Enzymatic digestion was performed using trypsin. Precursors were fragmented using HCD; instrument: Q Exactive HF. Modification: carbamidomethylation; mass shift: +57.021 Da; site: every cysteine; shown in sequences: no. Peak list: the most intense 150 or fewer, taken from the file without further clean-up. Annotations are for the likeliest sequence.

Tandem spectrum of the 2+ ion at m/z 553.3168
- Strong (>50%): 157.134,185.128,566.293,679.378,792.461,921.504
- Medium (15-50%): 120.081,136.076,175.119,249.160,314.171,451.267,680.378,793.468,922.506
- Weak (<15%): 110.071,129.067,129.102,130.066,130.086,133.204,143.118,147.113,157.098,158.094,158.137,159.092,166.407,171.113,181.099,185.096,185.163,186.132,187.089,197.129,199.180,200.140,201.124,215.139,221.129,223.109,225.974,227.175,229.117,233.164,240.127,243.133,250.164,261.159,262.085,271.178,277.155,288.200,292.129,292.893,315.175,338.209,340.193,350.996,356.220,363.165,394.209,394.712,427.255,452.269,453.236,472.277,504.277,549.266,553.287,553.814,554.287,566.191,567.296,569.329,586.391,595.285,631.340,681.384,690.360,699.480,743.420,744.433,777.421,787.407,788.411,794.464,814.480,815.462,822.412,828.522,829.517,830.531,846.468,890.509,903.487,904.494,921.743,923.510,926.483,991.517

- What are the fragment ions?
  175.119: y1 | 288.200: y2 | 451.267: y3 | 566.293: y4 | 679.378: y5 | 340.193: y5++ | 792.461: y6 | 921.504: y7 | 185.128: b2 | 314.171: b3 | 427.255: b4 | 158.094: y1-NH3 | 271.178: y2-NH3 | 549.266: y4-NH3 | 903.487: y7-H2O | 157.134: a2 | 199.180: int(LI-CO) | 201.124: int(ID-CO) | 215.139: int(LE-CO) | 227.175: int(LI) | 229.117: int(ID) | 243.133: int(LE) | 249.160: int(YL-CO) | 277.155: int(YL) | 338.209: int(LEL-H2O) | 356.220: int(LEL) | 136.076: Y immonium | 158.137: a2 M+1 | 186.132: b2 M+1 | 250.164: int(YL-CO) M+1 | 315.175: b3 M+1 | 452.269: y3 M+1 | 567.296: y4 M+1 | 680.378: y5 M+1 | 681.384: y5 M+2 | 793.468: y6 M+1 | 794.464: y6 M+2 | 904.494: y7-H2O M+1 | 922.506: y7 M+1 | 923.510: y7 M+2

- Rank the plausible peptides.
  ALELIDYLR 99%

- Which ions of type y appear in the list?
  y1, y2, y3, y4, y5, y6 and y7.

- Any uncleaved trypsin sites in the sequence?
  It has none.

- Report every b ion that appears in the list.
  b2, b3 and b4.

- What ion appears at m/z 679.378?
  The peak at m/z 679.378 is assigned to y5, which represents the last 5 residues (IDYLR), charge 1+.